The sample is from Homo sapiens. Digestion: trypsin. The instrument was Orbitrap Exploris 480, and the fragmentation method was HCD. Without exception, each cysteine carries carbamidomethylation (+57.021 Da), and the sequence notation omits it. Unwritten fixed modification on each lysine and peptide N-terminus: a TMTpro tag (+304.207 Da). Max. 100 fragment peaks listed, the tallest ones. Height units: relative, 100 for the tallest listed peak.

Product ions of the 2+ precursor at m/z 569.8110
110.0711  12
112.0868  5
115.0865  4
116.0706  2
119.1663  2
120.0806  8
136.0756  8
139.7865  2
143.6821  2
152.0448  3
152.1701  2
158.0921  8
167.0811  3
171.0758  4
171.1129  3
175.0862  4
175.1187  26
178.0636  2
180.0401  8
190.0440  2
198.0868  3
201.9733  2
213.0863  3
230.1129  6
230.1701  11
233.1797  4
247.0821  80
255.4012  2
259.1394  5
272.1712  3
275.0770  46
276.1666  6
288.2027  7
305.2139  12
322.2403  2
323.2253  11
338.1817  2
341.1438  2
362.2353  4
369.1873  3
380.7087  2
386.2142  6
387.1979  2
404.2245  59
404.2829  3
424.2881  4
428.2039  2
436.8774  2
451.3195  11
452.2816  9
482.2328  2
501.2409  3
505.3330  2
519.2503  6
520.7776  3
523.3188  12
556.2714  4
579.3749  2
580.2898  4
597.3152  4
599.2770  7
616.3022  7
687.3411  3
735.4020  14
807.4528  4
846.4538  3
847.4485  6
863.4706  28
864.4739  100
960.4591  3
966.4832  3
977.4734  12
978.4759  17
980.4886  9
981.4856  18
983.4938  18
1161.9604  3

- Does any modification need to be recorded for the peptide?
  Yes, the following: deamidation on N4.

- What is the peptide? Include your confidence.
  FAPN[Deamidated]QTR (99%)

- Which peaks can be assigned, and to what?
  - y3, 404.2245
- y1, 175.1187
- b4, 735.4020
- cleaved tag, 305.2139
- b2, 523.3188
- b1, 452.2816
- y1-NH3, 158.0921
- F immonium, 120.0806
- y5, 616.3022
- y5-NH3, 599.2770
- y4, 519.2503
- y3-H2O, 386.2142
- y2, 276.1666
- y2-NH3, 259.1394
- R-NH3 immonium, 112.0868
- a1, 424.2881
- y4-H2O, 501.2409
- y6, 687.3411
- PN[Deamidated]Q internal, 341.1438
- y3-NH3, 387.1979

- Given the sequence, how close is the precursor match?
  theoretical_mz=569.8124; error=-2.5 ppm.

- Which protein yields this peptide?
  Band 4.1-like protein 1 (EPB41L1, Q9H4G0), residues 242 to 248.